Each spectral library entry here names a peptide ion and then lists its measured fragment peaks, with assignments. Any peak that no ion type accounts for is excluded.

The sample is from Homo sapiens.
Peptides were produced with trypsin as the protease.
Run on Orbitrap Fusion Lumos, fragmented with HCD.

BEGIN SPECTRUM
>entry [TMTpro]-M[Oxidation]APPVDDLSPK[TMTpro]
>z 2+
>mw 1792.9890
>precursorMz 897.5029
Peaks
(451.320, 15%) (y(1))
(452.250, 35%) (b(1))
(459.289, 32%) (b(2)-64)
(523.287, 33%) (b(2))
(548.373, 94%) (y(2))
(635.404, 26%) (y(3))
(636.361, 31%) (y(9)^2)
(748.489, 24%) (y(4))
(863.516, 21%) (y(5))
(865.502, 100%) (precursor-64^2)
(982.516, 16%) (b(7)-64)
(1182.630, 14%) (b(9)-64)
(1246.630, 16%) (b(9))
(1271.716, 54%) (y(9))
END SPECTRUM
Posterior probability: 0.99